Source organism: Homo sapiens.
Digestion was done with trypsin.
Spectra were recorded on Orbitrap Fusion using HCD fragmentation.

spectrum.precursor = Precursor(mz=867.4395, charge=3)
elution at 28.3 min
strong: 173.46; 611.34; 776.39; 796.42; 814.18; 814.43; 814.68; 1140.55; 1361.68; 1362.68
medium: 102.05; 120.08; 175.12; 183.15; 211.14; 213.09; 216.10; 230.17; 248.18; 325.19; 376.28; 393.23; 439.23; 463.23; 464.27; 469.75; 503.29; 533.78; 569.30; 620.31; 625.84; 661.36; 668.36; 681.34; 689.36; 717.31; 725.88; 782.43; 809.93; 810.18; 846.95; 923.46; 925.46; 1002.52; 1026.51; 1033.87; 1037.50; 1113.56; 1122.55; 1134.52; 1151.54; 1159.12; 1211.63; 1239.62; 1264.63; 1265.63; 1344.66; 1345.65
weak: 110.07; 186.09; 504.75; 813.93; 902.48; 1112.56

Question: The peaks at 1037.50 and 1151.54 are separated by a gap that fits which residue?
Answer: Taking the difference yields 114.04, in agreement with asparagine (N), residue mass 114.04.

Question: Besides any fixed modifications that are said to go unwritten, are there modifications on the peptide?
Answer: Yes. Mods: a TMT 6/10/11-plex tag on the N-terminus.

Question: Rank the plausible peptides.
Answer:
* (tmt)-YAFGQETNVPLNNFSADQVTR (prob. 0.99)

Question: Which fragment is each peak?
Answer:
1362.68	y12 iso1
1361.68	y12
1140.55	b8
796.42	b5
611.34	b3
776.39	y7
925.46	b6
1239.62	b9
1151.54	y10
503.29	y4
668.36	b4
230.17	tag ion
464.27	b2
1345.65	y12-NH3 iso1
1026.51	b7
1037.50	y9
923.46	y8
1344.66	y12-NH3
183.15	internal PL-CO
175.12	y1
325.19	internal PLN
689.36	y6
681.34	y12 2+
1265.63	y11 iso1
1264.63	y11
1211.63	a9
1113.56	a8 iso1
120.08	imm. F
216.10	internal TN
393.23	b1
211.14	internal PL
102.05	imm. E
1134.52	y10-NH3
1122.55	b8-H2O
439.23	internal PLNN
1112.56	a8
186.09	internal GQ

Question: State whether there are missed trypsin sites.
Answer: No, none.

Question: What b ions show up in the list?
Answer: b1, b2, b3, b4, b5, b6, b7, b8 and b9.

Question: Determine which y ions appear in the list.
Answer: y1, y4, y6, y7, y8, y9, y10, y11 and y12.